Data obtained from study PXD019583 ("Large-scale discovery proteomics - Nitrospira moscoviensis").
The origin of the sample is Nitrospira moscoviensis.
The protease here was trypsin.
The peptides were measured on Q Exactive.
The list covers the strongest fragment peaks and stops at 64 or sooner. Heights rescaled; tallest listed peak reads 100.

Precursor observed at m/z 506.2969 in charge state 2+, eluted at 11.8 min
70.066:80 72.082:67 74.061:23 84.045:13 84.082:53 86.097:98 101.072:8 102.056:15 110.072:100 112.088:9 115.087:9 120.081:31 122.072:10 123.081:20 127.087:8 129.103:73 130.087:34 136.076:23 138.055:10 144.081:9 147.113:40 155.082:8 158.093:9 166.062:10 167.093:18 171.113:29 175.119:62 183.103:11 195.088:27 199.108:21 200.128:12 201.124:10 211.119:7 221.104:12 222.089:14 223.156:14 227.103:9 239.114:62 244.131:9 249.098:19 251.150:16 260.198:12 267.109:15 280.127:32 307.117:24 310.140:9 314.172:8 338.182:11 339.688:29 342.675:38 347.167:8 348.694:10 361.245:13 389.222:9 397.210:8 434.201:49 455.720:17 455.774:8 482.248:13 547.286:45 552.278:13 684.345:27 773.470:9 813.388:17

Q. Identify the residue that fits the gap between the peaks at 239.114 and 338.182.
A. Observed difference: 99.068. Matching residue: valine (V). Residue mass: 99.068.

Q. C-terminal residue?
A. K, that is, lysine.

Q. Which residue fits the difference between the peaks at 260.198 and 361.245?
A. Measured gap 101.047 versus residue mass 101.048: a match to threonine (T).

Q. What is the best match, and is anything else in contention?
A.
  THVDVVTLK - confident, 99%

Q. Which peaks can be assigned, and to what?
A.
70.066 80 ?
72.082 67 immonium V
74.061 23 a1
84.045 13 ?
84.082 53 immonium K-NH3
86.097 98 immonium L/I
101.072 8 ?
102.056 15 ?
110.072 100 immonium H
112.088 9 ?
115.087 9 ?
120.081 31 ?
122.072 10 ?
123.081 20 ?
127.087 8 ?
129.103 73 y1-H2O
130.087 34 y1-NH3
136.076 23 ?
138.055 10 ?
144.081 9 ?
147.113 40 y1
155.082 8 ?
158.093 9 ?
166.062 10 ?
167.093 18 ?
171.113 29 ?
175.119 62 ?
183.103 11 ?
195.088 27 ?
199.108 21 ?
200.128 12 ?
201.124 10 ?
211.119 7 a2
221.104 12 b2-H2O
222.089 14 ?
223.156 14 ?
227.103 9 ?
239.114 62 b2
244.131 9 ?
249.098 19 ?
251.150 16 ?
260.198 12 y2
267.109 15 ?
280.127 32 ?
307.117 24 ?
310.140 9 ?
314.172 8 int(VDV)
338.182 11 b3
339.688 29 ?
342.675 38 ?
347.167 8 ?
348.694 10 ?
361.245 13 y3
389.222 9 ?
397.210 8 ?
434.201 49 ?
455.720 17 ?
455.774 8 y8++
482.248 13 ?
547.286 45 ?
552.278 13 b5
684.345 27 ?
773.470 9 y7
813.388 17 ?

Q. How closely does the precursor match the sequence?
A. Taking 506.2953 as the calculated m/z, the error equals +3.2 ppm.

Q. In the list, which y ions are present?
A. y1, y2, y3, y7 and y8.